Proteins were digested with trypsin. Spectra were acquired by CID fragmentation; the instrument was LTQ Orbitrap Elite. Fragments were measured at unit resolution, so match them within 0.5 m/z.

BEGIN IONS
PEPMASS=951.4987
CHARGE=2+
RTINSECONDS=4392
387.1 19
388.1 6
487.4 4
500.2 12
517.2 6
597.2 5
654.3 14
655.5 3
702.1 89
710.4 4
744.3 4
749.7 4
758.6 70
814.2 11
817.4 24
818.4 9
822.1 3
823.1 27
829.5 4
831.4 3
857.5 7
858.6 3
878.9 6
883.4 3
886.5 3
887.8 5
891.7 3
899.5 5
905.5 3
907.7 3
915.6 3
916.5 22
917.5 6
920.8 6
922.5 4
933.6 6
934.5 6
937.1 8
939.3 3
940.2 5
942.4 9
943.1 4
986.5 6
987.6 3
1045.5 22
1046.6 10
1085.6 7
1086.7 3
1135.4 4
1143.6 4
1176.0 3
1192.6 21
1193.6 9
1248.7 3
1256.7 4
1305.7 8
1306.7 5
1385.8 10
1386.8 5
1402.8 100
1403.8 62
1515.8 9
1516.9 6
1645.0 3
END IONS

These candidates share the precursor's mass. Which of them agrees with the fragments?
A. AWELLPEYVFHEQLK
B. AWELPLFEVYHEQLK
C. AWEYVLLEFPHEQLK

Choose B, AWELPLFEVYHEQLK.

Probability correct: 99%
Annotated peaks:
387.1	b3
500.2	b4
517.2	y4
654.3	y5
655.5	y5 isotope
702.1	y11 2+
710.4	b6
758.6	y12 2+
814.2	y13-H2O 2+
817.4	y6
818.4	y6 isotope
823.1	y13 2+
829.5	a7
857.5	b7
858.6	b7 isotope
899.5	y7-NH3
916.5	y7
917.5	y7 isotope
942.4	p-H2O 2+
986.5	b8
987.6	b8 isotope
1045.5	y8
1046.6	y8 isotope
1085.6	b9
1086.7	b9 isotope
1192.6	y9
1193.6	y9 isotope
1248.7	b10
1305.7	y10
1306.7	y10 isotope
1385.8	b11 or y11-NH3
1402.8	y11
1403.8	y11 isotope
1515.8	y12
1516.9	y12 isotope
1645.0	y13